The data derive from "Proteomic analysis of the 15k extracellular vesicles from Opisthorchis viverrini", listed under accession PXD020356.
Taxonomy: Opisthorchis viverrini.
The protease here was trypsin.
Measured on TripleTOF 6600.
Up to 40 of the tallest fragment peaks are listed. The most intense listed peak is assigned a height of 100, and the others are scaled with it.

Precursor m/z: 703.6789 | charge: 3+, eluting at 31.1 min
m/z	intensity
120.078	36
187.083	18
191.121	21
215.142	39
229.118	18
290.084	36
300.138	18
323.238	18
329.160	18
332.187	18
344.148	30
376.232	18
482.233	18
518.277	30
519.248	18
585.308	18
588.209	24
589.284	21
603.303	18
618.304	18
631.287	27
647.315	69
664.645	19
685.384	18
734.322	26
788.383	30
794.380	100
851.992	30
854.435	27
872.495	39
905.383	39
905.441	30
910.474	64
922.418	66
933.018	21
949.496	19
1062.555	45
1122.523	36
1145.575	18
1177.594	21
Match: C(cam)EIDLKDISLQFEADQGK
Match probability: 90%
PTMs: carbamidomethylation on C1; Chemical formula: C90H145N23O33S; Theoretical neutral mass: 2108.0096 Da; Error: +2.5 ppm; Explained intensity: 37%; Bond coverage: 6 of 17; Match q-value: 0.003; Source protein: Annexin (T265_08893, A0A074Z7L5); Species: Opisthorchis viverrini
Ions assigned: 332.187 = y3 | 794.380 = y7 | 922.418 = y8 | 1122.523 = y10 | 910.474 = y16++ | 290.084 = b2 | 631.287 = b5 | 905.383 = y8-NH3 | 585.308 = b10-H2O++ | 120.078 = immonium F